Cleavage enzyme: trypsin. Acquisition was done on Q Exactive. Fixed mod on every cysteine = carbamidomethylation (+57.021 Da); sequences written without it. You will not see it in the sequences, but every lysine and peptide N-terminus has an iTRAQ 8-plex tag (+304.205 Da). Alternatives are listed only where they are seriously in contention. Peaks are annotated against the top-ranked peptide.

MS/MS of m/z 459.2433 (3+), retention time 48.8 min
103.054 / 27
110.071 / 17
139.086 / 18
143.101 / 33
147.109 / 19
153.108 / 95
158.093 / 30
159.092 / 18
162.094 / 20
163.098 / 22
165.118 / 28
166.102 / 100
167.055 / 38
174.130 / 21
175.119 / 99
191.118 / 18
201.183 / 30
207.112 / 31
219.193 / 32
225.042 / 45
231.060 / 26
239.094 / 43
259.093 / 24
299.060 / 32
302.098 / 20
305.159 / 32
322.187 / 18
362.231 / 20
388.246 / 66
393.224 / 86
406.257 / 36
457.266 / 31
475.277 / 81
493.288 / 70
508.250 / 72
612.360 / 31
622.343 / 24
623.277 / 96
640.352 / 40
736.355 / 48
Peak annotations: 158.093 [y1-NH3+], 175.119 [y1+], 231.060 [DD internal], 302.098 [DDA internal], 305.159 [y2-NH3+], 322.187 [y2+], 393.224 [y3+], 406.257 [b1+], 475.277 [b2-H2O+], 493.288 [b2+], 508.250 [y4+], 612.360 [a3+], 622.343 [b3-H2O+], 623.277 [y5+], 640.352 [b3+], 736.355 [y6+]
Peptide: TSFLDDAFR [0.99]
PTMs: only the fixed ones; Elemental formula: C55[13C]7H94N15[15N]O19; Mass error: -0.4 ppm; Intensity explained: 50%; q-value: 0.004